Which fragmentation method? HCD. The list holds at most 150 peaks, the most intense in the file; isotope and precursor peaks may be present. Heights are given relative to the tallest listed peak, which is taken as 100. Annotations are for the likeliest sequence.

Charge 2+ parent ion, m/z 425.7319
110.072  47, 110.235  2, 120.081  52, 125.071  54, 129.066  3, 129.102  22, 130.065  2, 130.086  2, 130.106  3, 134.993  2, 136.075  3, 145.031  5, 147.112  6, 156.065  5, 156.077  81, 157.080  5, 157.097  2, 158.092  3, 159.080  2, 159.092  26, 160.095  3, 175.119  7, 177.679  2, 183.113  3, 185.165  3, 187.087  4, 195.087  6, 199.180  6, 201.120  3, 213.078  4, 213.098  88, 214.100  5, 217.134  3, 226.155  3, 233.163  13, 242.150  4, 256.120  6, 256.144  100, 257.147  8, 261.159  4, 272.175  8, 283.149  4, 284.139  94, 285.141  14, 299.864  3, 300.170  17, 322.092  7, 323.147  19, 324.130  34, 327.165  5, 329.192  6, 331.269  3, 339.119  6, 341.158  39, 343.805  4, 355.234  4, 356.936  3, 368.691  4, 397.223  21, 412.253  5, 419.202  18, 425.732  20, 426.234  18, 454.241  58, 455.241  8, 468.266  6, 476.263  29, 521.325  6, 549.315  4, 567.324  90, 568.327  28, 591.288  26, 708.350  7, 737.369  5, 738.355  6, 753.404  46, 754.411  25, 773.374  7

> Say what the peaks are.
156.08 y1 +H, 213.10 y2 +G, 341.16 y3 +Q, 454.24 y4 +L, 567.32 y5 +L, 753.40 y6 +W, 284.14 b2 +PW, 397.22 b3 +L, 195.09 y2-H2O, 323.15 y3-H2O, 324.13 y3-NH3, 368.69 y6-NH3^2, 256.14 a2, 425.73 prec^2, 242.15 int LQ, 272.18 int WL-CO, 300.17 int WL, 355.23 int LLQ, 412.25 int LLQG, 110.07 imm. H, 159.09 imm. W, 157.08 y1 isotope, 160.10 imm. W isotope, 214.10 y2 isotope, 257.15 a2 isotope, 285.14 b2 isotope, 426.23 prec^2 isotope, 455.24 y4 isotope, 568.33 y5 isotope, 754.41 y6 isotope

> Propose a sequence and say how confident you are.
PWLLQGH (very strong)

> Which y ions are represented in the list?
y1, y2, y3, y4, y5 and y6.

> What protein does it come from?
Zinc finger protein SNAI1 (SNAI1, O95863), residues 192 to 198; the same sequence is also encoded elsewhere (other genes: 4).

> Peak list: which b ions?
b2 and b3.

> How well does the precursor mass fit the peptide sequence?
We calculate m/z 425.7321, so the error is -0.6 ppm.